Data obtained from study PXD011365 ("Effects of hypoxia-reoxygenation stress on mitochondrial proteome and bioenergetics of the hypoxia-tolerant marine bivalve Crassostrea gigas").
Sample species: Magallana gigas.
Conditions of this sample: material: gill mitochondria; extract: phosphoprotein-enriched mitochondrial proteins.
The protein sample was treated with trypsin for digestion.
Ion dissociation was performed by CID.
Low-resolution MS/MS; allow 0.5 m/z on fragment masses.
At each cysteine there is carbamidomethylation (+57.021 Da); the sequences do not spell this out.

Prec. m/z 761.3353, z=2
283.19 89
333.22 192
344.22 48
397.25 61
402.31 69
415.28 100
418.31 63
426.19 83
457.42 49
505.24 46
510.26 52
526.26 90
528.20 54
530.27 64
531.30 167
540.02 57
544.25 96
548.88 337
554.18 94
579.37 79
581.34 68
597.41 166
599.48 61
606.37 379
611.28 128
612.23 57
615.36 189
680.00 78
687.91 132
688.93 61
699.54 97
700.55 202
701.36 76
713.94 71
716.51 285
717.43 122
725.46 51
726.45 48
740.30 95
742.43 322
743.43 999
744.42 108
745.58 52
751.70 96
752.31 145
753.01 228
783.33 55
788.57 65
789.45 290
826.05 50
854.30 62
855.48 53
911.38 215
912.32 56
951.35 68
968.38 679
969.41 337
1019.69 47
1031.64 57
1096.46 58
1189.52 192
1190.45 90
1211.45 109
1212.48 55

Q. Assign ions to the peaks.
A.
- 968.38: y9
- 606.37: y11++
- 548.88: y10++
- 969.41: y9 M+1
- 911.38: y8 or b8
- 1189.52: b10
- 333.22: y3
- 597.41: y11-H2O++
- 752.31: precursor-H2O++
- 687.91: y12++
- 611.28: y5 or b5
- 1211.45: y11
- 740.30: y6
- 554.18: b4
- 1190.45: b10 M+1
- 526.26: a4
- 283.19: a2
- 426.19: b3
- 951.35: y9-NH3
- 854.30: y7
- 1096.46: y10
- 1212.48: y11 M+1

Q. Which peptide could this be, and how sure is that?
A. FYDKGGNEYDGTR (confidence 0.99)

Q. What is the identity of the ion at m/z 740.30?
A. What appears at m/z 740.30 is y6, namely the last 6 residues (EYDGTR), charge 1+.

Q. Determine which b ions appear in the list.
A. b3, b4 and b10.

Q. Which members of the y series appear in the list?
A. y3, y6, y7, y9, y10, y11 and y12.